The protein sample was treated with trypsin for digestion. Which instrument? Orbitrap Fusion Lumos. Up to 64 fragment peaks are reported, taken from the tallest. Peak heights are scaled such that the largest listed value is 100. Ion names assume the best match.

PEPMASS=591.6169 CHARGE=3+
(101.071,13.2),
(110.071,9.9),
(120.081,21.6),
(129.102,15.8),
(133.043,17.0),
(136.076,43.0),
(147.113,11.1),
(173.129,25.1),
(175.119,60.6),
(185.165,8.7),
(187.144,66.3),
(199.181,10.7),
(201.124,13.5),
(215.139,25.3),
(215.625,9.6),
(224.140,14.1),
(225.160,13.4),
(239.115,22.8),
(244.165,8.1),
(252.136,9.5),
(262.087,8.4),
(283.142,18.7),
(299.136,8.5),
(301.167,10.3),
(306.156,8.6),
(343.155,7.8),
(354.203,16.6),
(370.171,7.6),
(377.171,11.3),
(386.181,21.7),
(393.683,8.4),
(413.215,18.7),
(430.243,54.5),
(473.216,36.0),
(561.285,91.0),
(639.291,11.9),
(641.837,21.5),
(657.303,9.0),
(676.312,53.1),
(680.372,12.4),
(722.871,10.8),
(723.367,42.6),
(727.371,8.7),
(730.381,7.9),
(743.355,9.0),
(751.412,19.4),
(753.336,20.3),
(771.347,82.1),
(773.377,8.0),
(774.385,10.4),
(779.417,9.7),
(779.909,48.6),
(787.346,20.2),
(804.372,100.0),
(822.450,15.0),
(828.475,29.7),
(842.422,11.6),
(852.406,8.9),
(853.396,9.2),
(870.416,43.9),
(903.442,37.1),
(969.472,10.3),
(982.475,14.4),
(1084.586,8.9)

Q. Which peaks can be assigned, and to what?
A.
- 175.119: y1 +R
- 430.243: y4 +PSA
- 215.625: y4(2+)
- 561.285: y5 +M
- 676.312: y6 +D
- 804.372: y7 +Q
- 903.442: y8 +V
- 239.115: b2 +TH
- 386.181: b3 +F
- 473.216: b4 +S
- 657.303: b6 +PS
- 771.347: b7 +N
- 870.416: b8 +V
- 969.472: b9 +V
- 413.215: y4-17
- 787.346: y7-17
- 393.683: y7-18(2+)
- 639.291: b6-18
- 753.336: b7-18
- 377.171: b7-18(2+)
- 852.406: b8-18
- 853.396: b8-17
- 743.355: a7
- 842.422: a8
- 299.136: int. PSN
- 101.071: immonium Q
- 110.071: immonium H
- 120.081: immonium F

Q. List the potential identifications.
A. {"THFSPSNVVQDMPSAR": 0.99}